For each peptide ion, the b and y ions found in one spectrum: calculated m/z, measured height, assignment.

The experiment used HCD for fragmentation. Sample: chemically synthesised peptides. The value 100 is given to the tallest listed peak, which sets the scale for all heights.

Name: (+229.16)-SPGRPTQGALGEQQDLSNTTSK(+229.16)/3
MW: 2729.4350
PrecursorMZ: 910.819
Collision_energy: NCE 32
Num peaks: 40
314.192 2 b4^2+
317.202 19 b1
376.276 10 y1
413.243 1 b6^2+
463.308 15 y2
477.272 2 b7^2+
505.783 1 b8^2+
541.301 5 b9^2+
564.355 20 y3
597.843 7 b10^2+
611.827 1 y9^2+
626.354 5 b11^2+
627.378 3 b4
665.403 17 y4
690.875 23 b12^2+
754.905 15 b13^2+
779.446 19 y5
818.934 17 b14^2+
825.431 1 y13^2+
866.478 36 y6
876.447 100 b15^2+
932.989 24 b16^2+
953.537 1 b7
976.505 14 b17^2+
979.562 27 y7
1033.527 13 b18^2+
1052.540 2 y18^2+
1081.595 2 b9
1084.051 6 b19^2+
1094.589 13 y8
1134.574 3 b20^2+
1178.091 2 b21^2+
1194.679 3 b10
1207.627 22 y21^2+
1222.648 6 y9
1350.706 5 y10
1380.743 5 b12
1508.802 2 b13
1536.770 2 y12
1751.887 2 b15

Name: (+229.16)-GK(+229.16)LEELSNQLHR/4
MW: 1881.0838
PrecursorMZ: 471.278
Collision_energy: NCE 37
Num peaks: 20
156.593 4 y2^2+
175.119 24 y1
213.135 1 y3^2+
287.192 1 b1
312.178 25 y2
322.728 7 b2^2+
334.185 1 y5^2+
377.701 1 y6^2+
379.270 15 b3^2+
425.262 19 y3
443.792 47 b4^2+
508.313 100 b5^2+
553.320 11 y4
564.855 24 b6^2+
608.371 15 b7^2+
665.393 14 b8^2+
667.363 10 y5
729.422 4 b9^2+
754.395 7 y6
785.964 1 b10^2+

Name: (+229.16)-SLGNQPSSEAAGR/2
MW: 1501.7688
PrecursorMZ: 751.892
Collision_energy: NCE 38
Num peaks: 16
175.119 98 y1
303.178 11 y3
317.202 100 b1
374.215 39 y4
430.286 25 b2
487.308 14 b3
601.351 37 b4
729.409 71 b5
774.374 60 y8
902.433 10 y9
913.494 11 b7
1000.526 8 b8
1016.476 15 y10
1073.497 38 y11
1129.569 8 b9
1186.581 31 y12

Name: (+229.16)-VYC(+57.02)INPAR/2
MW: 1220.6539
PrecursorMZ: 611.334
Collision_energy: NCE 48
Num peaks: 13
175.119 100 y1
229.130 18 y4^2+
246.156 4 y2
329.239 67 b1
343.209 29 y3
457.252 8 y4
492.302 52 b2
570.336 6 y5
652.333 55 b3
730.366 4 y6
765.417 10 b4
879.460 9 b5
893.430 7 y7

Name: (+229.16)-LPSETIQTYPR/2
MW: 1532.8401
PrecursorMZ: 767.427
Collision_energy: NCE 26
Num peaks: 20
175.119 2 y1
272.172 5 y2
343.254 93 b1
435.235 3 y3
440.307 1 b2
527.339 1 b3
536.283 2 y4
596.304 5 y10^2+
656.382 4 b4
664.341 2 y5
757.429 5 b5
777.425 2 y6
870.513 5 b6
878.473 7 y7
998.572 3 b7
1007.516 2 y8
1094.548 3 y9
1099.620 4 b8
1191.600 100 y10
1262.683 4 b9

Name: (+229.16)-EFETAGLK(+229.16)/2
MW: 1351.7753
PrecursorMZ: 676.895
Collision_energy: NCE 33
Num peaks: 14
359.213 100 b1
376.276 76 y1
489.360 12 y2
506.281 21 b2
546.381 40 y3
617.418 22 y4
635.324 33 b3
718.466 26 y5
736.371 16 b4
807.409 14 b5
847.509 11 y6
864.430 14 b6
977.514 2 b7
994.577 2 y7

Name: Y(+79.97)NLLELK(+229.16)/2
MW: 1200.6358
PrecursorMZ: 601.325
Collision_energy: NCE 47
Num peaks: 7
358.080 100 b2
376.276 87 y1
471.164 22 b3
489.360 61 y2
618.402 42 y3
731.486 17 y4
844.570 2 y5

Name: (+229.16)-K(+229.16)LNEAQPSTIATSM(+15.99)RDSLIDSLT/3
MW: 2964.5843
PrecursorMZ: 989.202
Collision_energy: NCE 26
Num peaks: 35
120.066 1 y1
233.150 6 y2
294.218 2 b1^2+
320.182 2 y3
435.209 5 y4
472.302 8 b4^2+
507.821 10 b5^2+
548.293 4 y5
571.850 100 b6^2+
620.377 4 b7^2+
663.893 9 b8^2+
714.417 18 b9^2+
748.409 1 y7
770.959 25 b10^2+
806.477 25 b11^2+
857.001 11 b12^2+
900.517 3 b13^2+
1014.635 5 b5
1019.537 2 y9
1052.085 3 b15^2+
1109.599 4 b16^2+
1142.693 18 b6
1153.115 4 b17^2+
1166.572 2 y10
1209.657 12 b18^2+
1253.604 3 y11
1266.199 18 b19^2+
1323.712 6 b20^2+
1326.778 1 b8
1354.652 5 y12
1367.228 7 b21^2+
1425.689 7 y13
1538.773 1 y14
1639.821 1 y15
1823.906 3 y17

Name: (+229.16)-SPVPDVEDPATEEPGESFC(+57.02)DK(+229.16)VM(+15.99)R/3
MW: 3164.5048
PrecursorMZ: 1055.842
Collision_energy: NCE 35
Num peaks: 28
175.119 12 y1
317.202 49 b1
322.154 1 y2
389.744 10 y4^2+
414.255 5 b2
513.323 93 b3
644.323 3 y8^2+
725.403 58 b5
778.481 4 y4
785.881 11 y11^2+
824.472 16 b6
850.403 2 y12^2+
953.514 22 b7
965.448 2 y14^2+
1049.493 10 y16^2+
1053.538 2 y6
1068.541 100 b8
1165.594 2 b9
1236.631 5 b10
1287.639 3 y8
1337.679 2 b11
1416.681 1 y9
1466.721 4 b12
1473.703 4 y10
1570.755 7 y11
1595.764 6 b13
1749.838 2 b15
1878.881 4 b16

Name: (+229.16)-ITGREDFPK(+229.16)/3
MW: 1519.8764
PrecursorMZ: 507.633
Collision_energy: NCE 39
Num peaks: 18
237.168 11 y2^2+
329.216 8 b4^2+
343.254 9 b1
376.276 28 y1
393.737 5 b5^2+
444.302 5 b2
451.251 100 b6^2+
473.328 51 y2
501.323 5 b3
510.787 3 y6^2+
524.785 5 b7^2+
539.298 1 y7^2+
573.311 1 b8^2+
589.822 7 y8^2+
620.397 23 y3
735.424 2 y4
864.466 2 y5
901.494 3 b6

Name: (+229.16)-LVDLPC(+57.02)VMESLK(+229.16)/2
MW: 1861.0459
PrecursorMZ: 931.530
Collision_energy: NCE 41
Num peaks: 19
343.254 35 b1
376.276 22 y1
442.323 13 b2
489.360 9 y2
557.350 100 b3
576.392 15 y3
670.434 16 b4
705.434 7 y4
767.486 2 b5
836.475 10 y5
927.517 5 b6
935.543 4 y6
1026.586 3 b7
1095.574 3 y7
1157.626 2 b8
1192.627 13 y8
1286.669 2 b9
1305.711 3 y9
1420.738 2 y10

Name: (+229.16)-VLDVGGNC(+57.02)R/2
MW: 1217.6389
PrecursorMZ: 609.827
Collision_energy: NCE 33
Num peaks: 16
175.119 21 y1
329.239 49 b1
335.150 5 y2
442.323 14 b2
449.193 1 y3
506.214 2 y4
557.350 100 b3
563.235 13 y5
656.418 16 b4
662.304 94 y6
713.440 9 b5
770.461 9 b6
777.331 13 y7
884.504 10 b7
890.415 26 y8
1044.535 5 b8